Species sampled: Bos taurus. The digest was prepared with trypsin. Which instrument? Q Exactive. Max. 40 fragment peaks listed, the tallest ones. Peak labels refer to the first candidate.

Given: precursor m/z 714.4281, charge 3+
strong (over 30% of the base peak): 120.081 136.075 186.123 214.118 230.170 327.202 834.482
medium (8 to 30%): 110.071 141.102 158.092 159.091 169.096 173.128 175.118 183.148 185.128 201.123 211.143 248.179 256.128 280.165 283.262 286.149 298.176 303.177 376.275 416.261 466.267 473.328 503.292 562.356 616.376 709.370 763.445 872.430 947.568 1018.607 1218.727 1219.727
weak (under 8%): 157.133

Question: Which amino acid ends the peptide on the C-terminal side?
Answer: Arginine (R).

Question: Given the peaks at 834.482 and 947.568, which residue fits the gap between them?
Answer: The match is leucine or isoleucine (L/I): gap 113.086, residue mass 113.084.

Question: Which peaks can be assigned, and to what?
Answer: 175.118 y1, 303.177 y3, 416.261 y4, 503.292 y5, 616.376 y6, 763.445 y7, 834.482 y8, 947.568 y9, 1018.607 y10, 1218.727 y12, 214.118 b2, 327.202 b3, 158.092 y1-17, 286.149 y3-17, 186.123 a2, 157.133 IA-28 internal, 173.128 LS-28 internal, 183.148 PL-28 internal, 185.128 IA internal, 201.123 LS internal, 211.143 PL internal, 280.165 LSP-18 internal, 298.176 LSP internal, 120.081 immonium F, 1219.727 y12 isotope

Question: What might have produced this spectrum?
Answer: NVILSPLSVSIALAFLSLGAR 0.99

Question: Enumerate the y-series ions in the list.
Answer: y1, y3, y4, y5, y6, y7, y8, y9, y10 and y12.